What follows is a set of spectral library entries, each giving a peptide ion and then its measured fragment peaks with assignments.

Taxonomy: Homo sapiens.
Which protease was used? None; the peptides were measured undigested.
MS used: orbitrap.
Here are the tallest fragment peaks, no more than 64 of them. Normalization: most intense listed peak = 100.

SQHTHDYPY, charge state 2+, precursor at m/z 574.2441
84.045/3 [immonium Q-NH3]
84.082/17
86.097/8
101.071/2 [immonium Q]
102.056/2
105.066/8
110.072/19 [immonium H]
112.088/1
116.071/1
120.082/1
129.102/18
134.060/1
136.076/27 [immonium Y]
146.289/2
157.108/1
164.012/1
165.055/2
174.136/1
181.062/2
182.082/8 [y1]
191.036/7
193.033/2
199.072/2 [b2-NH3]
216.099/4 [b2]
220.687/4
233.129/3
239.114/5 [int HT]
253.094/2 [int HD]
279.135/100 [y2]
314.137/2
335.148/4 [b3-H2O]
353.158/6 [b3]
353.650/4 [b6(2+)]
354.145/5
411.182/1
416.161/1 [int HDY]
421.184/1
434.789/1
435.179/2 [b7(2+)]
442.197/4 [y3]
454.202/7 [b4]
469.670/2
473.193/1
484.272/3
489.203/1
491.199/6 [int HTHD]
546.247/3
626.270/2
654.259/6
688.278/6 [b6-H2O]
706.291/31 [b6]
755.307/4
825.335/1
834.357/2
841.361/14 [a7]
851.345/6 [b7-H2O]
852.337/2 [b7-NH3]
869.363/22 [b7]
939.366/2
955.365/3
Certainty: very high, 99%

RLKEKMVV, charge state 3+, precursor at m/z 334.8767
70.029/2
70.066/8
72.082/100 [immonium V]
74.061/1
84.045/8 [immonium E-H2O]
84.081/23 [immonium K-NH3]
85.066/1
86.097/54 [immonium L/I]
88.040/6
102.055/5 [immonium E]
104.054/11 [immonium M]
110.072/6
112.087/3 [immonium R-NH3]
118.087/30 [y1]
129.103/29
132.102/11
136.076/6
157.110/4
183.149/2
187.108/3
195.113/1
197.129/1
203.121/3
217.082/1
217.155/1 [y2]
219.669/3
225.105/4
225.173/2
240.135/3
242.198/4 [a2]
245.078/1
270.193/6 [b2]
287.219/2
320.172/2
328.216/3 [b5(2+)]
355.737/3
391.210/2
393.736/4 [b6(2+)]
398.288/4 [b3]
401.179/2
405.273/2
429.273/1
443.272/6 [b7(2+)]
481.286/1
527.333/3 [b4]
544.356/4
610.330/1
655.424/9 [b5]
754.494/2
768.458/12 [b6-H2O]
786.464/4 [b6]
Certainty: very high, 99%

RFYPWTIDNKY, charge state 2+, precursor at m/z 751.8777
110.071/4
120.081/9 [immonium F]
129.103/88
130.066/9
136.076/28 [immonium Y]
157.109/3
165.055/6
182.081/10 [y1]
187.144/8 [int TI-CO]
209.092/12
215.140/4 [int TI]
218.545/3
226.119/32
229.118/3 [int ID]
243.146/13 [int NK]
284.139/4 [int PW]
293.149/3 [y2-NH3]
304.177/7 [b2]
310.176/19 [y2]
323.135/27
330.164/3 [int TID]
340.163/3
341.146/15
369.259/2
385.188/2 [int PWT]
407.195/5 [y3-NH3]
424.221/12 [y3]
436.220/3
439.247/13 [a3]
454.227/3
467.241/42 [b3]
504.216/3
522.219/4 [y4-NH3]
539.251/3 [y4]
555.282/2
564.301/2 [b4]
613.300/3 [int PWTID]
722.374/22
807.397/10
820.407/2
823.423/7 [a6]
833.403/15 [b6-H2O]
838.412/3
851.419/45 [b6]
855.447/2
892.484/4
920.481/5
936.509/47 [a7]
964.501/38 [b7]
1007.554/4
1019.490/2 [y8-NH3]
1036.514/3 [y8]
1062.500/5 [b8-NH3]
1063.521/3
1079.532/100 [b8]
1096.550/4
1165.584/5 [a9]
1176.544/6 [b9-NH3]
1193.581/46 [b9]
1210.606/2
1211.591/2
1368.595/2
1485.711/23
1502.742/31 [parent]
Certainty: very high, 99%

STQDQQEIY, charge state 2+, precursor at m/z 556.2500
84.045/11 [immonium E-H2O]
86.097/36 [immonium L/I]
87.056/3
88.040/3 [immonium D]
91.055/3
101.071/3 [immonium Q]
102.055/14 [immonium E]
116.071/5
119.049/4
120.081/19
129.103/4
136.064/3
136.076/100 [immonium Y]
143.082/4
161.093/5 [a2]
165.054/8
171.076/8 [b2-H2O]
176.107/3
178.087/5
182.081/14 [y1]
185.055/5
189.086/5 [b2]
217.082/3
218.173/3
221.130/4
223.107/13
233.092/5
237.122/24
245.077/8
249.123/4
251.103/4
265.118/13
279.100/4
284.161/3
286.103/4
295.166/2 [y2]
330.108/2
346.138/6
352.626/4
364.151/9
382.245/5
395.171/2
412.183/5
471.249/4
525.266/6
569.298/2
602.290/2
624.335/2
645.318/3
688.294/2 [b6]
704.243/7
715.426/6
732.352/22
789.339/13 [a7]
808.417/21
817.333/12 [b7]
843.384/2
861.396/30
896.363/3
902.414/7
903.432/5
923.443/6
930.417/12 [b8]
948.424/48
Certainty: high, 95%

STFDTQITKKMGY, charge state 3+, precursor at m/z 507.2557
110.070/10
116.071/50
119.082/3
120.081/59 [immonium F]
129.103/100
132.102/12
136.076/70 [immonium Y]
143.082/32
143.118/29
157.097/5
159.077/3
161.092/33 [a2]
165.055/22
166.086/3
171.076/4 [b2-H2O]
171.113/16
182.082/42 [y1]
183.149/5
184.074/5
189.087/24 [b2]
199.072/4 [int DT-H2O]
200.140/4
217.081/5 [int DT]
219.151/5
221.129/9
230.113/14 [int TQ]
230.151/5 [int TK]
235.107/5 [int FD-CO]
239.103/9 [y2]
247.144/6
258.145/3
263.103/13 [int FD]
292.166/6
336.204/5
345.143/7 [int DTQ]
346.142/4 [int TFD-H2O]
358.246/3 [int TKK]
364.152/3 [int TFD]
369.261/4
370.143/2 [y3]
407.241/5
427.229/5
487.191/3
489.282/9
492.208/3 [int FDTQ]
498.241/11 [y4]
539.331/3
588.355/3
592.804/9 [y10(2+)]
602.366/4
626.338/9 [y5]
721.448/4
727.380/32 [y6]
731.420/6
732.423/14
755.409/7
831.489/4
840.465/16 [y7]
843.404/7
951.506/3 [y8-NH3]
1069.576/15 [y9]
1179.704/6
1331.664/18 [y11]
1519.745/28 [parent]
Certainty: very high, 99%

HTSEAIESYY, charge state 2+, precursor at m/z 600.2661
84.044/4 [immonium E-H2O]
84.082/9
86.097/21 [immonium L/I]
91.055/3
102.056/5 [immonium E]
110.072/10 [immonium H]
119.050/4
120.081/3
123.044/1
129.102/10
136.076/100 [immonium Y]
165.055/16
181.061/3
182.082/26 [y1]
199.072/5 [int SE-H2O]
217.081/1 [int SE]
223.108/14 [int SY-CO]
239.115/7 [b2]
251.103/4 [int SY]
312.154/1
326.148/1 [b3]
341.267/1
345.145/9 [y2]
369.261/4
437.179/1 [b4-H2O]
455.191/5 [b4]
498.232/2 [a5]
508.215/3 [b5-H2O]
526.226/26 [b5]
611.319/5 [a6]
621.299/6 [b6-H2O]
639.309/23 [b6]
677.409/2
740.345/1
750.336/2 [b7-H2O]
768.353/13 [b7]
819.360/3
837.375/27 [b8-H2O]
855.383/12 [b8]
982.425/1
1000.430/2 [b9-H2O]
Certainty: very high, 99%